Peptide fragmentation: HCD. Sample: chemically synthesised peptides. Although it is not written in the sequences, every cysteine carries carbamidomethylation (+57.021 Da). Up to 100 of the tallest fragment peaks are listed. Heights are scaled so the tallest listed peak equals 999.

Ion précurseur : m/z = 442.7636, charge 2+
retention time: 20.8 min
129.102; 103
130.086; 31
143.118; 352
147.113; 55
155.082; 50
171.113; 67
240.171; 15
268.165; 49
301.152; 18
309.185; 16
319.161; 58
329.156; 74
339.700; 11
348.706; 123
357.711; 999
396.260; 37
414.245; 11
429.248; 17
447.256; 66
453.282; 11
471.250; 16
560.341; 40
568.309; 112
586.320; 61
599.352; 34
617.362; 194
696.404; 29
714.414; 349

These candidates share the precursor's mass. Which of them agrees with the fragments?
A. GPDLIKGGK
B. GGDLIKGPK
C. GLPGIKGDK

Final answer: C, GLPGIKGDK. Match counts for b and y ions: 3 for A, 2 for B and 10 for C.

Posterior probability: 99%
Peak labels: 147.113: y1+ +K, 319.161: y3+ +GD, 447.256: y4+ +K, 560.341: y5+ +I, 617.362: y6+ +G, 309.185: y6++, 714.414: y7+ +P, 357.711: y7++, 171.113: b2+ +GL, 268.165: b3+ +P, 129.102: y1-H2O+, 130.086: y1-NH3+, 301.152: y3-H2O+, 429.248: y4-H2O+, 599.352: y6-H2O+, 696.404: y7-H2O+, 348.706: y7-H2O++, 143.118: a2+, 240.171: a3+, 155.082: internal PG, 396.260: internal PGIK, 453.282: internal PGIKG, 568.309: internal PGIKGD